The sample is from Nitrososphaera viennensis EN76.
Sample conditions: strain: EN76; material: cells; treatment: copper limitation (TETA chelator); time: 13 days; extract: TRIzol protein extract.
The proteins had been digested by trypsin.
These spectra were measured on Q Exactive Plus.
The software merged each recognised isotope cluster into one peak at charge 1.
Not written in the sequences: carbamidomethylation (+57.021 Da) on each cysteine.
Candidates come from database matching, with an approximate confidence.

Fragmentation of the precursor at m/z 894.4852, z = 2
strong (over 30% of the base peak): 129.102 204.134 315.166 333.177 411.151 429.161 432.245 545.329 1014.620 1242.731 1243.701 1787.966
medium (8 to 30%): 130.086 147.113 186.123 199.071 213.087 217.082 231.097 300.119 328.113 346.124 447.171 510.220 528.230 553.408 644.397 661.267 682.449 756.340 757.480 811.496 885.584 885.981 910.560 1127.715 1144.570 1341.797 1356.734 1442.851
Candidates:
1) ESETVDLEKLVLVEGK: secure
Modified residues: none | Share of listed intensity explained: 83% | Bonds covered: 14 of 15 | Organism: Nitrososphaera viennensis | Precursor neutral mass: 1786.956 Da | Order taken from the database: E1-S2
Marked peaks:
147.113: y1
204.134: y2
333.177: y3
432.245: y4
545.329: y5
644.397: y6
757.480: y7
885.584: y8
1014.620: y9
1242.731: y11
1341.797: y12
1442.851: y13
217.082: b2
346.124: b3
447.171: b4
661.267: b6
1144.570: b10
1356.734: b12
129.102: y1-H2O
130.086: y1-NH3
186.123: y2-H2O
315.166: y3-H2O
199.071: b2-H2O
328.113: b3-H2O
429.161: b4-H2O
528.230: b5-H2O
756.340: b7-H2O
1787.966: precursor
213.087: int. ET-H2O
231.097: int. ET